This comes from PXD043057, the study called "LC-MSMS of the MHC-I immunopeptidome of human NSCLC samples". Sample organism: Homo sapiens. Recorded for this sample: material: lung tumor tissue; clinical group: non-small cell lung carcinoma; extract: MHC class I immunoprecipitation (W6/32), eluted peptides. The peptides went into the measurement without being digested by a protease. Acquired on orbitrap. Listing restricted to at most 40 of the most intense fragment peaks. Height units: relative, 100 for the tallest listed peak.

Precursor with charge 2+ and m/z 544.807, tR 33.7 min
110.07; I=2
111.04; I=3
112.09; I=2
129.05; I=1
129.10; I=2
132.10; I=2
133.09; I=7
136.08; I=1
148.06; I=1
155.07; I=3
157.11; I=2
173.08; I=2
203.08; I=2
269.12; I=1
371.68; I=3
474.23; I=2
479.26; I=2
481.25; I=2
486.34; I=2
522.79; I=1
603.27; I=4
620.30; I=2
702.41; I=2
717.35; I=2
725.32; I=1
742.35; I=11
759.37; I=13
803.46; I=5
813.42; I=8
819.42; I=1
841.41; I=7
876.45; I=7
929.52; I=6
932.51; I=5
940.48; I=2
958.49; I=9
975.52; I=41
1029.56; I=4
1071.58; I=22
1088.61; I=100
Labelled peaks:
- y1 +L, 132.10
- y4 +RVV, 486.34
- y6 +SE, 702.41
- y7 +T, 803.46
- y8 +E, 932.51
- b4, 474.23
- b5 +E, 603.27
- b6 +R, 759.37
- b8^2+ +VV, 479.26
- b2-17, 269.12
- b6-17, 742.35
- b6-17^2+, 371.68
- b7-17, 841.41
- b8-17, 940.48
- precursor, 1088.61
- imm(R-17), 112.09
Proposed peptide: RETSERVVL (0.99)
Matched intensity: 55%
Bond coverage: 7 of 8
Source protein: Kalirin (KALRN, O60229)
Protein positions: 2198-2206
Measured neutral mass: 1087.599 Da